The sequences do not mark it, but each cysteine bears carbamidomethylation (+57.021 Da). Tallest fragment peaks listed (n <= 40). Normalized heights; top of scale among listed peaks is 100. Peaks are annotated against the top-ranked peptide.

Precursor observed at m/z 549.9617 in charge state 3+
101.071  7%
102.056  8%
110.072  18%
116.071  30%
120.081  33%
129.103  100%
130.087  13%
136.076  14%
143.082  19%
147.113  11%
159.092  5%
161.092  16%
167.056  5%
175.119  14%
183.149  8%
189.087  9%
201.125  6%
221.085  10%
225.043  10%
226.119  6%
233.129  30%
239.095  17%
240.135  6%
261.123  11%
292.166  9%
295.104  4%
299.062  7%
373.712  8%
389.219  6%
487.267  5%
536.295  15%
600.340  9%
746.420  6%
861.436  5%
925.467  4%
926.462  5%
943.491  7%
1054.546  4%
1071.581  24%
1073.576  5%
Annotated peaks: 147.11 -> y1 +K, 746.42 -> y6, 373.71 -> y6^2, 861.44 -> y7 +D, 1071.58 -> y9 +PI, 536.30 -> y9^2, 600.34 -> y10^2 +K, 487.27 -> y12^3 +PY, 189.09 -> b2 +ST, 129.10 -> y1-H2O, 130.09 -> y1-NH3, 1054.55 -> y9-NH3, 161.09 -> a2, 389.22 -> internal-PYK, 136.08 -> imm(Y)
Best hit: STPYKPIDDRITNK
Probability correct: 90%
Lower-ranked matches: none
PTMs: none
Formula: C72H118N20O24
Calculated monoisotopic mass: 1646.8628 Da
Share of listed intensity explained: 46%
Bonds covered: 6 of 13
Measured neutral mass: 1646.863 Da

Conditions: Sample source (organism): Homo sapiens. Experimental condition: material: peripheral blood mononuclear cells; treatment: inflammatory stimulation; extract: cytoplasmic protein fraction; method: Q Exactive, shotgun LC-MS/MS. Proteins were proteolysed with trypsin. Method used for fragmentation: HCD.